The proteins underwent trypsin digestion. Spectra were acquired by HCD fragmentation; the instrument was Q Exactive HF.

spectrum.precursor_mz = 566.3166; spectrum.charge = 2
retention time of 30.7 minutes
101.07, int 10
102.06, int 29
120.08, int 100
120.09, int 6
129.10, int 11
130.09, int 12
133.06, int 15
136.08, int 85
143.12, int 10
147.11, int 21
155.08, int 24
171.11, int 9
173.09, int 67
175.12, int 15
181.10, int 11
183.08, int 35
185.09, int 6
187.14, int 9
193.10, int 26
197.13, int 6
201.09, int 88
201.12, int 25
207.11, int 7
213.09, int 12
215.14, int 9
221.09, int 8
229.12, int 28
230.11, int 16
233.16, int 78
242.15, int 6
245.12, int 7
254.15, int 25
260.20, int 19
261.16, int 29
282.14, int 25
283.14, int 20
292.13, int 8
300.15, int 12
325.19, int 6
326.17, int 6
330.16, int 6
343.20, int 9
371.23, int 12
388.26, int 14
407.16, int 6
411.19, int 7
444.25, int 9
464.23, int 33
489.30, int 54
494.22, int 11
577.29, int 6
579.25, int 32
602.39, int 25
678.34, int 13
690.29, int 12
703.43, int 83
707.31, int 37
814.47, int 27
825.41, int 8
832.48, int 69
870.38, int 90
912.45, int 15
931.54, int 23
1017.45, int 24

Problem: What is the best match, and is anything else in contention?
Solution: EAVETLTQLK
Probability: 0.99

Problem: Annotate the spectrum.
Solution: 101.07 [immonium Q], 102.06 [a1], 129.10 [y1-H2O], 130.09 [y1-NH3], 147.11 [y1], 173.09 [a2], 183.08 [b2-H2O], 201.09 [b2], 260.20 [y2], 282.14 [b3-H2O], 300.15 [b3], 325.19 [internal LTQ-H2O], 330.16 [internal VET], 343.20 [internal LTQ], 371.23 [y3-NH3], 388.26 [y3], 411.19 [b4-H2O], 444.25 [internal TLTQ], 489.30 [y4], 602.39 [y5], 703.43 [y6], 814.47 [y7-H2O], 832.48 [y7], 931.54 [y8]
Another precursor seems to contribute: IFYQDAMSR (2+), giving 175.12 [y1], 261.16 [b2], 464.23 [y4], 579.25 [y5], 707.31 [y6], 870.38 [y7], 1017.45 [y8]